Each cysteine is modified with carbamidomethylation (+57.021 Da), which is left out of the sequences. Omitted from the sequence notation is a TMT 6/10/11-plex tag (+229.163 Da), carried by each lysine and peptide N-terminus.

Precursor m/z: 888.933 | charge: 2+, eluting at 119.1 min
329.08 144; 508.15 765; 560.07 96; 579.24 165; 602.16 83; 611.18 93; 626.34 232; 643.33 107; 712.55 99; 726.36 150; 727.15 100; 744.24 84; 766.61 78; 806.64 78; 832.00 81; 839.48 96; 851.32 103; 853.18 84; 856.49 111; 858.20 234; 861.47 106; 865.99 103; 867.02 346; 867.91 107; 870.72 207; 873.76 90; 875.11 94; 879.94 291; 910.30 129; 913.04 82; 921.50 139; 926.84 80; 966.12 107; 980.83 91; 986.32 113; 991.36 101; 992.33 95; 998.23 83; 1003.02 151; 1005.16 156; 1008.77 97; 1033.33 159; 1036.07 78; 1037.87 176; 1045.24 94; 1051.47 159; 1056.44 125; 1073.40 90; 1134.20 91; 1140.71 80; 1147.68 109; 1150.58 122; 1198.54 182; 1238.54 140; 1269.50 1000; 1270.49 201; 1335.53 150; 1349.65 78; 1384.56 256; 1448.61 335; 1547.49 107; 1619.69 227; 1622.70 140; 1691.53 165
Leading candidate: YDAFCFTSNLPGR (0.99)
Modifications: only the fixed ones
Elemental formula: C77[13C]4H118N19[15N]O23S
Theoretical neutral mass: 1775.8504 Da
Matched intensity: 44%
Protein match: Hyaluronan and proteoglycan link protein 4 (HAPLN4, Q86UW8)
Location: 262-274
Measured neutral mass: 1775.851 Da
Ions assigned: 329.08 (y(3)+) | 643.33 (y(6)+) | 744.24 (y(7)+) | 1051.47 (y(9)+) | 1198.54 (y(10)+) | 1269.50 (y(11)+) | 1384.56 (y(12)+) | 508.15 (b(2)+) | 579.24 (b(3)+) | 1033.33 (b(6)+) | 1335.53 (b(9)+) | 1448.61 (b(10)+) | 626.34 (y(11)-H2O++ or y(6)-NH3+) | 726.36 (b(4)+ or y(7)-H2O+) | 879.94 (parent-H2O++) | 1270.49 (y(11)+ iso1)

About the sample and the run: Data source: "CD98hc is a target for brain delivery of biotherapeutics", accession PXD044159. The sample material stems from Homo sapiens. Digested with trypsin. How were the spectra acquired? On Orbitrap Fusion, using CID. The fragment scans are low resolution (about ±0.5 m/z).